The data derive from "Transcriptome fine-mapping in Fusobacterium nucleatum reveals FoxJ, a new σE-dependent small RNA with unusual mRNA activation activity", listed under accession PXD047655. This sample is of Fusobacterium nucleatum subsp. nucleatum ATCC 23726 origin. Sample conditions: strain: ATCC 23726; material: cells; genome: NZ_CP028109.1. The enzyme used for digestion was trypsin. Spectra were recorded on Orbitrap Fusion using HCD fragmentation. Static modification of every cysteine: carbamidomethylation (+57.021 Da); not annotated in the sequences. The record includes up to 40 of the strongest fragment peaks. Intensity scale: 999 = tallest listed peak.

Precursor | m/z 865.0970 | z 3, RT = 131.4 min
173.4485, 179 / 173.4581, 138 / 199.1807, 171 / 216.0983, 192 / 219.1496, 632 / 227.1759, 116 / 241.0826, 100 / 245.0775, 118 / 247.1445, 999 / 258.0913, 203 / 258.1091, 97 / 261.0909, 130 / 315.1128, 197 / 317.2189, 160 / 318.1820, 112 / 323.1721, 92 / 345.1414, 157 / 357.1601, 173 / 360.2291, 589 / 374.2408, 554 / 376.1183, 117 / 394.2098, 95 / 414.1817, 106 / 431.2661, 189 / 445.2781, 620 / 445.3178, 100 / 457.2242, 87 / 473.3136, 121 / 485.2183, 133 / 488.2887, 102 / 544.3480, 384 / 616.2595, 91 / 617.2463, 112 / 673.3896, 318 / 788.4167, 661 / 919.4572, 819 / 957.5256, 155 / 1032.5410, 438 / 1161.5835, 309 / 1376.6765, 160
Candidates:
* FVLIAGPCVMESQELMDEVAGGIK | 99%
PTMs: only the fixed ones; Calculated monoisotopic mass: 2592.2638 Da; Precursor mass error: +2.1 ppm; Explained intensity: 87%; Organism: Fusobacterium nucleatum; Residues whose order the peaks leave open: F1-V2, G6-V9, M10-E11, S12-Q13, E18-V19, G22-K24
Fragment ions: y3 +GIK (317.2189); y4 +G (374.2408); y5 +A (445.2781); y7 +EV (673.3896); y8 +D (788.4167); y9 +M (919.4572); y10 +L (1032.5410); y11 +E (1161.5835); y13 +SQ (1376.6765); b2 +FV (247.1445); b3 +L (360.2291); b4 +I (473.3136); b5 +A (544.3480); b9 (957.5256); a2 (219.1496); a4 (445.3178); internal LI-CO (199.1807); internal SQ (216.0983); internal LI (227.1759); internal DE (245.0775); internal PC (258.0913); internal QE (258.1091); internal ME (261.0909); internal GPC (315.1128); internal ESQ (345.1414); internal PCV (357.1601); internal MDE (376.1183); internal GPCV (414.1817); internal PCVME (617.2463)